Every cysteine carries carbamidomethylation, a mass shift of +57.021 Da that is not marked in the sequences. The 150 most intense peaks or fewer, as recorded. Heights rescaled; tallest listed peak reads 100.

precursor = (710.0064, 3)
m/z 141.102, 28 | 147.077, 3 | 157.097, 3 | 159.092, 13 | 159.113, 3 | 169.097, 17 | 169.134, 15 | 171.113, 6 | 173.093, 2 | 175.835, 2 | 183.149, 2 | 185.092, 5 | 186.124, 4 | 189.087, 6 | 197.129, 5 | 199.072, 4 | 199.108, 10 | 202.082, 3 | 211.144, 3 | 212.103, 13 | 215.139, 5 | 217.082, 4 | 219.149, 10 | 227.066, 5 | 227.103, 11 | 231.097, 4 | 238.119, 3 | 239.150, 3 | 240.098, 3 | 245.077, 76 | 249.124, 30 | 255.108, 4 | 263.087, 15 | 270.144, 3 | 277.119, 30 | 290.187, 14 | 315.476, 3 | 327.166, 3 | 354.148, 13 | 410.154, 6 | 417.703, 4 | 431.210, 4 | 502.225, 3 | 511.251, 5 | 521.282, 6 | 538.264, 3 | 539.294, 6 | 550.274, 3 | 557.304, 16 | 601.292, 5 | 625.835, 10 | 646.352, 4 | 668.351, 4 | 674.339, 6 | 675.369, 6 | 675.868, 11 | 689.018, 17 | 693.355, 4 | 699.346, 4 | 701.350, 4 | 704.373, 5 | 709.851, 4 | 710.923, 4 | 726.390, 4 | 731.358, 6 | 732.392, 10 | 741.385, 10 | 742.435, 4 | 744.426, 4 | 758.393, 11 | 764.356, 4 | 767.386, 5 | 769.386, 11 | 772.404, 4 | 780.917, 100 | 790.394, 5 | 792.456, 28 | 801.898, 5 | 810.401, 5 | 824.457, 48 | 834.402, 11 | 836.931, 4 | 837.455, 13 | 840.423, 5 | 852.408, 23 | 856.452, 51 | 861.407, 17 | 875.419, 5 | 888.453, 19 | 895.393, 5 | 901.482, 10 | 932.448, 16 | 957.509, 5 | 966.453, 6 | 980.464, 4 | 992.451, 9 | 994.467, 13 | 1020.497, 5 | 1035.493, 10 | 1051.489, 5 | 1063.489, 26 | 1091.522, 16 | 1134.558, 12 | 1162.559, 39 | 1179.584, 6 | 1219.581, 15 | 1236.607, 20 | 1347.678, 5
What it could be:
1) APSEERVYMVGKANSVFED [secure]
Formula: C92H142N24O32S; Monoisotopic mass: 2126.9943 Da; Share of listed intensity explained: 27%; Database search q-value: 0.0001; Protein: Renin receptor (Atp6ap2, Q9CYN9); Position in protein: 129-147; Organism: Mus musculus; Residues whose order the peaks leave open: A1-P2, S3-V7, A13-S15, E18-D19
Identified fragments:
a2	141.102
b2	169.097
b3-H2O	238.119
y2-H2O	245.077
y2	263.087
y3	410.154
int. SEER	502.225
b11-H2O++	601.292
b12++	674.339
b13-NH3++	701.350
a7	741.385
b7	769.386
b15++	810.401
b8	932.448
y9	966.453
y17++	980.464
a9	1035.493
b9	1063.489
a10	1134.558
b10	1162.559
b11	1219.581
b12	1347.678

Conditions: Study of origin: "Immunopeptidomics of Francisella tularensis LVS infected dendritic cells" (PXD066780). The analysis was done without digesting the sample with a protease. Note that the instrument was Q Exactive.